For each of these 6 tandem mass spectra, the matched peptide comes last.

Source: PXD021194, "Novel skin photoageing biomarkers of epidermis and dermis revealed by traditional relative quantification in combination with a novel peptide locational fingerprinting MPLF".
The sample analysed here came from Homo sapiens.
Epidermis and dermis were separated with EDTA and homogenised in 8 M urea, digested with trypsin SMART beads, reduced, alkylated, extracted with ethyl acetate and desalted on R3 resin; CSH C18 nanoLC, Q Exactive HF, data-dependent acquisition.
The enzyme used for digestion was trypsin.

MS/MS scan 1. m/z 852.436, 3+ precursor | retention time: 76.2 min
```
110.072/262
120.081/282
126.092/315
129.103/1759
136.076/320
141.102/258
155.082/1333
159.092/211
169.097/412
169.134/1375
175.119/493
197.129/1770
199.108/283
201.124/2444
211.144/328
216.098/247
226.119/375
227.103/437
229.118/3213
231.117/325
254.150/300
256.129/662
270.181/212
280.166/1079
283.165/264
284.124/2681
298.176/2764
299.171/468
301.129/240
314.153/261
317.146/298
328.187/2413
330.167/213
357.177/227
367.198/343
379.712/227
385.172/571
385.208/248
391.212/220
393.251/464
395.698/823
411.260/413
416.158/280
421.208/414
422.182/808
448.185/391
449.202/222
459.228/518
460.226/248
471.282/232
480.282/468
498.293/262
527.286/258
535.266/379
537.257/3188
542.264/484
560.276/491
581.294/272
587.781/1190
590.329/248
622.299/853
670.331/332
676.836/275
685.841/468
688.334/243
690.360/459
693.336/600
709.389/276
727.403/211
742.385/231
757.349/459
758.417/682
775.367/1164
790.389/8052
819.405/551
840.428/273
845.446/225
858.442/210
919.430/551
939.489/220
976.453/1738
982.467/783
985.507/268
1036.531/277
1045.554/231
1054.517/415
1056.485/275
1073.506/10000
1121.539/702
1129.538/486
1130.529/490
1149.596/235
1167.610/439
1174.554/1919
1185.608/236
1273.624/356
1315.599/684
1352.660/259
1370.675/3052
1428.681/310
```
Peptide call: DIVMTQAVFSNPVTLGTSASISC[Carbamidomethyl]R picked at isotope +1
Chance of being right: 0.90
Mods: carbamidomethylation on C23 | Formula: C108H180N30O37S2 | Matched intensity: 17% | Residues the ladder does not order: D1-I2, A7-V8, F9-S18, S22-C23
Assignments: imm. F (120.081); y1 (175.119); a2 (201.124); b2 (229.118); b3 (328.187); y3 (422.182); b4 (459.228); y4 (535.266); b5-H2O (542.264); b5 (560.276); y5 (622.299); b6 (688.334); y6 (693.336); b8-H2O (840.428); b8 (858.442)

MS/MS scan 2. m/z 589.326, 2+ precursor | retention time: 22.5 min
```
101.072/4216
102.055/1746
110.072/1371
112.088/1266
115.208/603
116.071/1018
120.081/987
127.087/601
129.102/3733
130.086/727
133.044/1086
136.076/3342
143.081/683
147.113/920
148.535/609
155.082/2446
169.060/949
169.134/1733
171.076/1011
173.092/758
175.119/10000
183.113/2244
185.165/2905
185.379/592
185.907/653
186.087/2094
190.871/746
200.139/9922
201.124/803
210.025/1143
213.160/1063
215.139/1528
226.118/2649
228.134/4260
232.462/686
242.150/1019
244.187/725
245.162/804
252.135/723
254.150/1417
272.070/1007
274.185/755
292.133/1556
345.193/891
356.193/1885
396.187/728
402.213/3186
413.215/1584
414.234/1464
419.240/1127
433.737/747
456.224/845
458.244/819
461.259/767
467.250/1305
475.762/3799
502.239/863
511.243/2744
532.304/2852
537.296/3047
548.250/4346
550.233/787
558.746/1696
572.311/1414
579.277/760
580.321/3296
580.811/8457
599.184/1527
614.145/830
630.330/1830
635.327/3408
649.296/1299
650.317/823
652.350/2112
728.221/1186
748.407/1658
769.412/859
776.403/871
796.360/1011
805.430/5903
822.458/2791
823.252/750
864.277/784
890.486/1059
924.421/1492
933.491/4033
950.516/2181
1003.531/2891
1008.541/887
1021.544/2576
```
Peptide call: NLQGISSFRR
Chance of being right: 0.99
Mods: none | Formula: C50H84N18O15 | Matched intensity: 50% | Protein: Collagen alpha-2(VI) chain (COL6A2, P12110) | Residues the ladder does not order: S6-R9
Assignments: imm. Q (101.072); imm. R-NH3 (112.088); imm. F (120.081); y1 (175.119); internal-IS-H2O (183.113); internal-QG (186.087); a2 (200.139); internal-IS (201.124); b2 (228.134); internal-LQ (242.150); b3 (356.193); b4-NH3 (396.187); b4 (413.215); y3-NH3 (461.259); y8-NH3^2 (467.250); y8^2 (475.762); y9^2 (532.304); parent-H2O^2 (580.321); parent-NH3^2 (580.811); y5-NH3 (635.327); y5 (652.350); y6-NH3 (748.407); y7-NH3 (805.430); y7 (822.458); y8-NH3 (933.491); y8 (950.516); b9 (1003.531)

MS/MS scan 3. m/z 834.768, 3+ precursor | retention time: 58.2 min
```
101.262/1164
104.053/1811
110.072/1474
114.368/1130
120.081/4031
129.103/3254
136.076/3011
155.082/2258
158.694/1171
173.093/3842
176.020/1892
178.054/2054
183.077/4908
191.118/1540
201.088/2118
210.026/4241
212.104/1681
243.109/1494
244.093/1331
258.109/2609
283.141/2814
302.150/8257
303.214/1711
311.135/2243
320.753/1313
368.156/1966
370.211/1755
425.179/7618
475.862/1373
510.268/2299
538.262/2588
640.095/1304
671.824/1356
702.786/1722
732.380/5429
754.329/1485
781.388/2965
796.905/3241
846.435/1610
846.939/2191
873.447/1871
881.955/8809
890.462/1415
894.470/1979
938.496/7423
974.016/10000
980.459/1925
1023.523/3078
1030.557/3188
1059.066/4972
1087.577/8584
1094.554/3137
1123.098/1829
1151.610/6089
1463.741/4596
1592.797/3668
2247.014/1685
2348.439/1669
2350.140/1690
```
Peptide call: EAGAGGLAIAVEGPSKAEISFEDRK
Chance of being right: 0.99
Mods: none | Formula: C108H176N30O38 | Matched intensity: 71% | Protein: Filamin-A (FLNA, P21333) | Residues the ladder does not order: E1-A2, G13-K16, S20-D23, R24-K25
Assignments: imm. F (120.081); y1-H2O (129.103); internal-GP (155.082); a2 (173.093); b2-H2O (183.077); b2 (201.088); internal-GAGG (243.109); b3 (258.109); y2 (303.214); b4-H2O (311.135); b5-H2O (368.156); internal-GPSK (370.211); b6-H2O (425.179); b7-H2O (538.262); y13^2 (732.380); y6 (781.388); y14^2 (796.905); y15^2 (846.435); y15^2 13C (846.939); y16-NH3^2 (873.447); y16^2 (881.955); y7 (894.470); y17^2 (938.496); y18^2 (974.016); y8 (1023.523); y19^2 (1030.557); y20^2 (1059.066); y21^2 (1087.577); y9 (1094.554); y22^2 (1123.098); y23^2 (1151.610); y13 (1463.741); y14 (1592.797)

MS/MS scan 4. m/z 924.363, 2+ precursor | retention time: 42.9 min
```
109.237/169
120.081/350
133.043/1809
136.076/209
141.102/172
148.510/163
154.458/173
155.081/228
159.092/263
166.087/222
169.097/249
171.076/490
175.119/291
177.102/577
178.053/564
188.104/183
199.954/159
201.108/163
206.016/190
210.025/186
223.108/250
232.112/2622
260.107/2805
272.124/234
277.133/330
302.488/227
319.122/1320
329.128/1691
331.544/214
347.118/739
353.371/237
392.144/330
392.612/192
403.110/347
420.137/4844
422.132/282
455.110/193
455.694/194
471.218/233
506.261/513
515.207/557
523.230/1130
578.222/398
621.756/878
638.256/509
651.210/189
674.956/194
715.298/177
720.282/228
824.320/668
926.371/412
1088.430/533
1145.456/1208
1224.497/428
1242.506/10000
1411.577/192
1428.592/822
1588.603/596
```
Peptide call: C[Carbamidomethyl]VC[Carbamidomethyl]WPGYTGEDC[Carbamidomethyl]STR
Chance of being right: 0.99
Mods: carbamidomethylation on C1, carbamidomethylation on C3 and carbamidomethylation on C12 | Formula: C75H110N22O27S3 | Matched intensity: 74% | Protein: Tenascin-X (TNXB, P22105) | Residues the ladder does not order: C1-V2, Y7-T8, G9-E10, C12-T14
Assignments: a1 (133.043); imm. Y (136.076); internal-PG (155.081); imm. W (159.092); y1 (175.119); a2 (232.112); b2 (260.107); internal-C[Carbamidomethyl]W-CO (319.122); internal-C[Carbamidomethyl]W (347.118); a3 (392.144); b3 (420.137); y4 (523.230); y11^2 (621.756); y5 (638.256); y7 (824.320); y9 (1088.430); y10 (1145.456); y11-H2O (1224.497); y11 (1242.506); y12 (1428.592); y13 (1588.603)

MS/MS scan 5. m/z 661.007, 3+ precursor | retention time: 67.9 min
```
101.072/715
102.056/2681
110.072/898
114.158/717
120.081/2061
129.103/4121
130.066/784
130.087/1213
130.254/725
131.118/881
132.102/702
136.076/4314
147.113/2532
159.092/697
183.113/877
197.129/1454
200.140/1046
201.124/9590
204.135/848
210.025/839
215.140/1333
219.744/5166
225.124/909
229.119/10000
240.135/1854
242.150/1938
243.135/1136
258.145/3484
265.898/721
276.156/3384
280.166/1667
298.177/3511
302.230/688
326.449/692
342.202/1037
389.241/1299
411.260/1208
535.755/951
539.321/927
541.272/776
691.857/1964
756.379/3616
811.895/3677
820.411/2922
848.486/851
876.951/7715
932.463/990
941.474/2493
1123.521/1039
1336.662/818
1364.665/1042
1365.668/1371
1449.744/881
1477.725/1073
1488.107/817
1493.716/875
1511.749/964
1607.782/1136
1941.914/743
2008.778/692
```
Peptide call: VELQELNDRFANYIEK
Chance of being right: 0.99
Mods: none | Formula: C88H137N23O29 | Matched intensity: 63% | Protein: Desmin (DES, P17661) | Residues the ladder does not order: V1-E2, L6-Y13
Assignments: imm. Q (101.072); imm. E (102.056); imm. F (120.081); y1-H2O (129.103); y1-NH3 (130.087); imm. Y (136.076); y1 (147.113); a2 (201.124); internal-EL-CO (215.140); internal-EL-H2O (225.124); b2 (229.119); internal-LQ (242.150); internal-EL (243.135); y2-H2O (258.145); y2 (276.156); b3 (342.202); y3 (389.241); y11^2 (691.857); y12^2 (756.379); y13-NH3^2 (811.895); y13^2 (820.411); y14^2 (876.951); y15-H2O^2 (932.463); y12 (1511.749)

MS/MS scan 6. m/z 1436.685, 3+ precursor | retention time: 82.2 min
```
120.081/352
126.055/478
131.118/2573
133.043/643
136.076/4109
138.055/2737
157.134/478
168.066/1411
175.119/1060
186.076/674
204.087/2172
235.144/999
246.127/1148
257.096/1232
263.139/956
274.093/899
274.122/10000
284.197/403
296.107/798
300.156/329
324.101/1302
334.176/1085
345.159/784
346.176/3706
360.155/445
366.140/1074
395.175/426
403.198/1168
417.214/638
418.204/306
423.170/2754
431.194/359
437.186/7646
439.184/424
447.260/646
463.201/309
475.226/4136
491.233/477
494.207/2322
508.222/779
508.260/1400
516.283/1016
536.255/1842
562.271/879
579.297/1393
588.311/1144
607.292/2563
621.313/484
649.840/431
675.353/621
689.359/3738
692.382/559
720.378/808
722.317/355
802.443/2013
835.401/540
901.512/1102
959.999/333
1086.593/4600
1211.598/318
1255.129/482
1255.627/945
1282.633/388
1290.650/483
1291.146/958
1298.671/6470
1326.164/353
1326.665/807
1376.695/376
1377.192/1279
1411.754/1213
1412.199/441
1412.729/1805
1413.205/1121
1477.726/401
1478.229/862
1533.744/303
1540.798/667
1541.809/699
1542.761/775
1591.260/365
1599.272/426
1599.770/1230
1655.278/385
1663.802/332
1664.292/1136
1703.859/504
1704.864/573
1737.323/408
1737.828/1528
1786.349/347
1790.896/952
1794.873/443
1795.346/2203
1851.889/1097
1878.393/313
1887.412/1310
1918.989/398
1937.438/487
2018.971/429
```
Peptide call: LC[Carbamidomethyl]YVALDFENEMATAASSSSLEKSYELPDGQVITIGNER
Chance of being right: 0.99
Mods: carbamidomethylation on C2 | Formula: C185H291N47O67S2 | Matched intensity: 69% | Residues the ladder does not order: L1-C2, N10-E11, S17-E22, P28-D29, G30-Q31, N37-E38
Assignments: imm. F (120.081); imm. C(cam) (133.043); imm. Y (136.076); y1 (175.119); internal-YV-CO (235.144); a2 (246.127); internal-YV (263.139); b2 (274.122); internal-VAL (284.197); internal-C[Carbamidomethyl]Y-CO (296.107); internal-ALD (300.156); internal-C[Carbamidomethyl]Y (324.101); internal-YVA (334.176); y3 (418.204); internal-C[Carbamidomethyl]YV (423.170); b3 (437.186); internal-YVAL (447.260); y4 (475.226); internal-C[Carbamidomethyl]YVA (494.207); a4 (508.260); b4 (536.255); a5 (579.297); y5 (588.311); b5 (607.292); y12^2 (649.840); y6 (689.359); a6 (692.382); b6 (720.378); y7 (802.443); b7 (835.401); y8 (901.512); y17^2 (959.999); y10 (1086.593); y23^2 (1255.129); y23^2 13C (1255.627); y24^2 (1290.650); y24^2 13C (1291.146); y12 (1298.671); y25^2 (1326.164); y25^2 13C (1326.665); y26^2 (1376.695); y13 (1411.754); y27^2 (1412.199); y28^2 (1477.726); y28^2 13C (1478.229); y29-NH3^2 (1533.744); y14 (1540.798); y14 13C (1541.809); y30^2 (1599.272); y30^2 13C (1599.770); y31-NH3^2 (1655.278); y31^2 (1663.802); y31^2 13C (1664.292); y15 (1703.859); y15 13C (1704.864); y32^2 (1737.323); y32^2 13C (1737.828); y16 (1790.896); y35-NH3^2 (1878.393); y17 (1918.989)